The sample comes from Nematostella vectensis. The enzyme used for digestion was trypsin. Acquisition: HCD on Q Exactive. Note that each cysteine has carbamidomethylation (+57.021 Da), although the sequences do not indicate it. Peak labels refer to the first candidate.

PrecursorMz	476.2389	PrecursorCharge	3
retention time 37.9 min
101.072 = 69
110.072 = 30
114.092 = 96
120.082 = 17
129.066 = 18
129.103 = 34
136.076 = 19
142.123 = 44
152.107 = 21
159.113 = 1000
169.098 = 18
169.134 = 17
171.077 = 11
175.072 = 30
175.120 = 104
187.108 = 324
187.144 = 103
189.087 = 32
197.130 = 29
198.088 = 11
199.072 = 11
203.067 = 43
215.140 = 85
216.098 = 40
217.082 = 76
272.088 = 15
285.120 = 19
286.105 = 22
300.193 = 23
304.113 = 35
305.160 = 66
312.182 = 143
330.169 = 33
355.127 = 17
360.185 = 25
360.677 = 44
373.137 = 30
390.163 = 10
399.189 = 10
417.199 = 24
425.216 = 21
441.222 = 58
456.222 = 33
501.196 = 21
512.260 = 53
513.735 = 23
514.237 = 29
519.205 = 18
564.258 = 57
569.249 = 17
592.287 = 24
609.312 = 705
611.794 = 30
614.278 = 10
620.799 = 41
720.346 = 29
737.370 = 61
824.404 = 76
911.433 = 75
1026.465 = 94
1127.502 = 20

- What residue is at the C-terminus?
  R, that is, arginine.

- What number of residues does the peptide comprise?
  The peptide has 13 residues.

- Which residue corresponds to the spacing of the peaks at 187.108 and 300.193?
  Peak-to-peak difference 113.085; matches leucine or isoleucine (L/I), residue mass 113.084.

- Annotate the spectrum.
  175.120 [y1 +R], 312.182 [y2 +H], 441.222 [y3 +E], 512.260 [y4 +A], 609.312 [y5 +P], 305.160 [y5^2+], 737.370 [y6 +Q], 824.404 [y7 +S], 911.433 [y8 +S], 456.222 [y8^2+], 1026.465 [y9 +D], 513.735 [y9^2+], 1127.502 [y10 +T], 564.258 [y10^2+], 620.799 [y11^2+ +L], 187.108 [b2 +SV], 300.193 [b3 +L], 592.287 [y5-17], 720.346 [y6-17], 360.185 [y6-18^2+], 360.677 [y6-17^2+], 611.794 [y11-18^2+], 169.098 [b2-18], 159.113 [a2], 175.072 [int(SS)], 187.144 [int(LT-28)], 189.087 [int(TD-28)], 197.130 [int(LT-18)], 198.088 [int(SQ-18)], 199.072 [int(TD-18)], 203.067 [int(DS)], 215.140 [int(LT)], 216.098 [int(SQ)], 217.082 [int(TD)], 286.105 [int(TDS-18)], 304.113 [int(TDS)], 330.169 [int(LTD)], 417.199 [int(LTDS)], 101.072 [Q immonium], 110.072 [H immonium], 514.237 [y9^2+ isotope]

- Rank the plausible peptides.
  SVLTDSSQPAEHR
How sure: 99%
Competing matches: -

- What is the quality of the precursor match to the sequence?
  Calculated m/z: 476.2355; error: +7.0 ppm.

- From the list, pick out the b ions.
  b2 and b3.

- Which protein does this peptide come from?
  Uncharacterized protein (NEMVEDRAFT_v1g245614, A7SJ78), residues 97 to 109.